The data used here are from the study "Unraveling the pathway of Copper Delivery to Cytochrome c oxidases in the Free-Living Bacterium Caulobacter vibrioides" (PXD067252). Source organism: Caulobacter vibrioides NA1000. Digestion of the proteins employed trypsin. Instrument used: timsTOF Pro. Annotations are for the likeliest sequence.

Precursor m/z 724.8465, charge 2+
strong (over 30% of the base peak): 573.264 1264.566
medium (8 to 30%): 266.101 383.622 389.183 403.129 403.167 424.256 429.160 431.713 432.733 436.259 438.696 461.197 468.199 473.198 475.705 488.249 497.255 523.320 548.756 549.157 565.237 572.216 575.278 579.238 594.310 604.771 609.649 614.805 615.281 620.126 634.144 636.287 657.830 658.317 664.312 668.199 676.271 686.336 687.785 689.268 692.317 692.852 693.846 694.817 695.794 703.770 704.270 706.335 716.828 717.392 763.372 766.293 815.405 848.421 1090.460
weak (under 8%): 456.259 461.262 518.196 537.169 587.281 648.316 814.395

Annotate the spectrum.
573.264 is y5 | 1264.566 is y11 | 389.183 is b4 | 488.249 is b5 | 686.336 is y6 | 814.395 is y7

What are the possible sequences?
ALGM[Oxidation]VM[Oxidation]QLPEGDR (prob. 0.99)

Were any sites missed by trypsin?
No site was missed.

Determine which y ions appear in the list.
y5, y6, y7 and y11.

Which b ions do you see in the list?
b4 and b5.

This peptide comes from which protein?
ATP-dependent zinc metalloprotease FtsH (ftsH, B8H444), residues 441 to 453.